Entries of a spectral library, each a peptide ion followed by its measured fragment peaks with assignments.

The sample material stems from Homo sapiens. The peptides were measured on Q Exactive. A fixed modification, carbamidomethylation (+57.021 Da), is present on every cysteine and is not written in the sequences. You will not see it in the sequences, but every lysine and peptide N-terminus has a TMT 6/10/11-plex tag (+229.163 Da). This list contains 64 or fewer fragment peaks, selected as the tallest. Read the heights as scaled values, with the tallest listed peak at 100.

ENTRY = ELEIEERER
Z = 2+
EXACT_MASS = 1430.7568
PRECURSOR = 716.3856
Ion m/z	INTENSITY (%)	assignment
100.087	4.7
102.055	6.8	Imm-E
110.072	17.4
112.087	12.3	Imm-R-NH3
115.087	10.4
116.071	7.5
136.062	6.6
138.055	10.1
155.126	5.8
156.123	5.6
157.109	6.1	y1-H2O
158.093	7.0	y1-NH3
158.136	6.0
159.133	4.2
167.082	7.0
173.150	13.7
175.119	64.5	y1
175.156	6.9
176.160	13.7
186.153	8.4
188.160	11.1
226.119	7.9
230.170	100.0	tag ion
245.077	4.4
247.197	4.1
248.181	40.0
269.124	5.6
273.212	4.1
286.151	11.9	y2-H2O
299.192	13.8
304.162	13.0	y2
317.203	5.9
331.218	14.4	a1
359.213	30.4	b1
370.229	10.0
376.276	26.0
392.222	5.1
397.167	6.4
400.230	4.2
433.205	5.1
444.302	4.5	a2
447.313	4.2
460.263	6.3	y3
465.266	4.6
472.297	8.9	b2
473.331	6.9
529.273	6.3
563.243	4.2
564.809	4.5	b7 2+
573.346	4.7	a3
589.306	6.7	y4
601.339	28.4	b3
602.373	5.8
615.403	11.8
638.337	12.8
667.438	5.1
686.370	9.9
707.874	9.6	precursor-NH3 2+
714.423	8.5	b4
770.466	4.9
843.467	15.2	b5
972.513	5.3	b6
1229.661	5.0
1257.639	5.6
Confidence: probable, 95%

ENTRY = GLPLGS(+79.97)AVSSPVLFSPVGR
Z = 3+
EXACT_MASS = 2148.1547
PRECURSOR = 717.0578
Ion m/z	INTENSITY (%)	assignment
101.071	12.4
102.055	16.0
104.053	7.8
110.072	8.6
115.087	10.9
120.081	56.1	Imm-F
136.076	26.3
143.118	9.9	int. LG-CO
155.081	7.7
157.061	11.5
157.097	10.6	int. VG
159.092	7.5
167.081	11.6	int. SP-H2O
169.097	9.8	int. VS-H2O
169.134	100.0	int. PV-CO
170.092	30.6
171.113	8.2	int. LG
175.119	19.2	y1
183.149	11.1	int. LP-CO
185.092	18.4	int. SP
187.108	8.8	int. VS
197.128	71.4	int. PV
198.087	16.1
199.108	7.6
201.123	13.0
208.108	7.9
211.144	7.9	int. LP
226.118	8.6
227.102	7.5
230.170	44.2	tag ion
232.140	8.1	y2
245.076	10.7
248.180	15.6
249.168	20.1
254.113	7.3
266.150	9.2	int. SPV-H2O
269.160	8.8
284.160	13.2	int. SPV
287.192	11.0	b1
310.212	18.0	int. PVL
368.731	16.1
372.280	13.0	a2
376.276	57.2
390.252	50.9
400.276	72.1	b2
404.250	23.2
411.235	8.4	y4-NH3
428.262	34.9	y4
463.308	9.5
473.328	20.0
515.294	45.5	y5
542.351	15.5
582.418	8.9	a4
610.413	45.9	b4
662.362	52.8	y6
667.435	9.8	b5
736.455	39.8	b6-H3PO4
775.446	40.8	y7
779.500	8.7
807.493	46.1	b7-H3PO4
874.513	9.1	y8
906.559	10.0	b8-H3PO4
971.566	27.6	y9
1145.630	12.6	y11
Confidence: confident, 99%